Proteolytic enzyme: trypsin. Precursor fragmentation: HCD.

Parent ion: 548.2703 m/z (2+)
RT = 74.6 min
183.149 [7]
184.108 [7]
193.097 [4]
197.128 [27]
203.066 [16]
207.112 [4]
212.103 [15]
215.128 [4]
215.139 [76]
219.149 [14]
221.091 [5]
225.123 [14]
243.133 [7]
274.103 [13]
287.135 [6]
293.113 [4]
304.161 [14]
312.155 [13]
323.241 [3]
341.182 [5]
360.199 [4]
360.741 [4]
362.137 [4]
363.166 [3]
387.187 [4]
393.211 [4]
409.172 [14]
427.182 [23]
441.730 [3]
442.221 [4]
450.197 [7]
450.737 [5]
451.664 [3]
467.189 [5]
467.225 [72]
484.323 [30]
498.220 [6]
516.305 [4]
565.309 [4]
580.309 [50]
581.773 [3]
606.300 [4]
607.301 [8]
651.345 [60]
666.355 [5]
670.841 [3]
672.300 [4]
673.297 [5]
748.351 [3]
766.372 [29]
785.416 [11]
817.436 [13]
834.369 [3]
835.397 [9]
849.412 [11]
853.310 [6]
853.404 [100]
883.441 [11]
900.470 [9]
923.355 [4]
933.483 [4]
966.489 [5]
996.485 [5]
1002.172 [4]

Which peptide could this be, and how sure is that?
ELSDAIYER
Conf.: near certain, 99%

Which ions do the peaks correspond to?
203.066 is internal-SD | 215.139 is a2+ | 225.123 is b2-H2O+ | 243.133 is b2+ | 274.103 is internal-SDA | 287.135 is y2-NH3+ | 293.113 is internal-YE | 304.161 is y2+ | 312.155 is b3-H2O+ | 387.187 is internal-LSDA | 427.182 is b4-H2O+ | 450.197 is y3-NH3+ | 467.225 is y3+ | 498.220 is b5-H2O+ | 580.309 is y4+ | 651.345 is y5+ | 766.372 is y6+ | 835.397 is y7-H2O+ | 853.404 is y7+ | 966.489 is y8+

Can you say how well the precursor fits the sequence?
The error is +1.5 ppm, given a calculated m/z of 548.2695.

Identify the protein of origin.
DNA-directed RNA polymerase subunit beta (rpoB, Q8KG15), residues 380 to 388.

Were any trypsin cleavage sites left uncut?
None present.